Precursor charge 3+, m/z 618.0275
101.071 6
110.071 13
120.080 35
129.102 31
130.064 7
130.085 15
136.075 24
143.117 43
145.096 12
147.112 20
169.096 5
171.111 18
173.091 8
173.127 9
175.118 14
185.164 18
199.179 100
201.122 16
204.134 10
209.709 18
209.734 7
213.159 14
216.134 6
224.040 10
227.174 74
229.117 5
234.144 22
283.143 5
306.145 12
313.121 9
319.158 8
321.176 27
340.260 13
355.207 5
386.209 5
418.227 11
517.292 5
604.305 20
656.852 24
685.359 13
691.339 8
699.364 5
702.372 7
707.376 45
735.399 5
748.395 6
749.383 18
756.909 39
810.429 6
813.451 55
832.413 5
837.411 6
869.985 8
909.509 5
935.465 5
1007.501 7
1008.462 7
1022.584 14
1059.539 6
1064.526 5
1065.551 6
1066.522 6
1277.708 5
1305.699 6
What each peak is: 129.102 y1-H2O; 130.085 y1-NH3; 147.112 y1; 173.127 int VT-CO; 185.164 int LV-CO; 199.179 a2; 201.122 int VT; 213.159 int LV; 216.134 y2-H2O; 227.174 b2; 234.144 y2; 321.176 y3; 340.260 b3; 355.207 int TPR; 604.305 y5; 656.852 y12++; 691.339 y6; 707.376 y13++; 748.395 y14-NH3++; 756.909 y14++; 813.451 y15++; 869.985 y16++; 1059.539 y10
Top hit: LLLVTPRPGTLSPWSSK
Probability correct: 0.50
Not ruled out: LLLVTPRPGTISPWSSK, 0.50
Precursor neutral mass: 1851.061 Da
Probable co-eluting peptide: GIESVMTVVDGK (2+), giving 171.111 b2; 204.134 y2; 319.158 y3; 418.227 y4; 517.292 y5; 749.383 y7; 1064.526 y10

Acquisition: For digestion, trypsin was used. The spectra were recorded on Q Exactive HF.